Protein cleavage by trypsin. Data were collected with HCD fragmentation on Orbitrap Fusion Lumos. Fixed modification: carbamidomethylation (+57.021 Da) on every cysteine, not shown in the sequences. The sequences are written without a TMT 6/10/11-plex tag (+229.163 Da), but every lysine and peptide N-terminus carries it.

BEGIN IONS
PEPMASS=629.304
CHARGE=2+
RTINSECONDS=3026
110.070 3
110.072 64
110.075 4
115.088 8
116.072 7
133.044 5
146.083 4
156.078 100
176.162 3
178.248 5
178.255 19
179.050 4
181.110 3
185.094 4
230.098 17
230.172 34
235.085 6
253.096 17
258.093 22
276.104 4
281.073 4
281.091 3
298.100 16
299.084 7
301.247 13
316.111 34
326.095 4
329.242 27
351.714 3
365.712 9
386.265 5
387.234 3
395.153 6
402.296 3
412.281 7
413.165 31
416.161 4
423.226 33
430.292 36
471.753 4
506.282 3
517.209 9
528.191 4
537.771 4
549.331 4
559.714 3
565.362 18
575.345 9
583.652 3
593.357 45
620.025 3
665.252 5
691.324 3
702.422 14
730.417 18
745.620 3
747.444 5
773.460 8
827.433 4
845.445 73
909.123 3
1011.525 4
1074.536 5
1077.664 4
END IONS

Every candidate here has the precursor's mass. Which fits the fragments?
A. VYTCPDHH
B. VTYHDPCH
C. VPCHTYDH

VTYHDPCH, listed as B. In terms of matched b and y ions, the counts are 4 for A, 13 for B and 2 for C.

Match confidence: very strong, 99%
Explained peaks: 110.072 = immonium H; 133.044 = immonium C(cam); 156.078 = y1; 230.098 = internal-PC-28; 230.172 = cleaved tag; 253.096 = internal-HD; 258.093 = internal-PC; 298.100 = y2-18; 301.247 = a1; 316.111 = y2; 329.242 = b1; 365.712 = b4^2; 395.153 = y3-18; 402.296 = a2; 412.281 = b2-18; 413.165 = y3; 416.161 = internal-YHD; 423.226 = b5^2; 430.292 = b2; 471.753 = b6^2; 517.209 = internal-TYHD; 528.191 = y4; 565.362 = a3; 575.345 = b3-18; 593.357 = b3; 665.252 = y5; 702.422 = a4; 730.417 = b4; 827.433 = b5-18; 845.445 = b5